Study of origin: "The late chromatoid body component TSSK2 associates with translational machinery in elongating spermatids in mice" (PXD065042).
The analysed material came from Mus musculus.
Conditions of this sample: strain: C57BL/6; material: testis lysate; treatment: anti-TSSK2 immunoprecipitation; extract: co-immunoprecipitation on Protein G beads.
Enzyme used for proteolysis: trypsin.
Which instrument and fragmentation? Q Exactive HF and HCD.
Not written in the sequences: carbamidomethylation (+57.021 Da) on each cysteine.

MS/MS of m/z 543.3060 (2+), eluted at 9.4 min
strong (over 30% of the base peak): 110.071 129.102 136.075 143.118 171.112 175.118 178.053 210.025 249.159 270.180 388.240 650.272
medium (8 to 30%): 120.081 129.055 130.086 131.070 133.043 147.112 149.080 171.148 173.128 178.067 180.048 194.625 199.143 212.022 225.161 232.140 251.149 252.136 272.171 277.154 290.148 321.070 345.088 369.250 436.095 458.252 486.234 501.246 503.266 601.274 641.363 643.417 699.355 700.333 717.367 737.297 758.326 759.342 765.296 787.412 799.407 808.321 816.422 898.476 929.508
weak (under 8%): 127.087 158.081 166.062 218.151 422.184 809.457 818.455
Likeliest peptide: AVVVVDDRGR, probability 0.99
Mods: none
Molecular formula: C45H80N16O15
Monoisotopic mass: 1084.5989 Da
Bond coverage: 7 of 9
Source protein: Paraspeckle component 1 (Pspc1, Q8R326)
Precursor neutral mass: 1084.597 Da
Assigned peaks: 143.118 = a(2), 171.112 = b(2), 175.118 = y(1), 232.140 = y(2), 270.180 = b(3), 369.250 = b(4), 388.240 = y(3), 458.252 = y(8)++, 503.266 = y(4), 601.274 = y(5)-NH3, 699.355 = y(6)-H2O, 700.333 = y(6)-NH3, 717.367 = y(6), 799.407 = y(7)-NH3, 816.422 = y(7), 898.476 = y(8)-NH3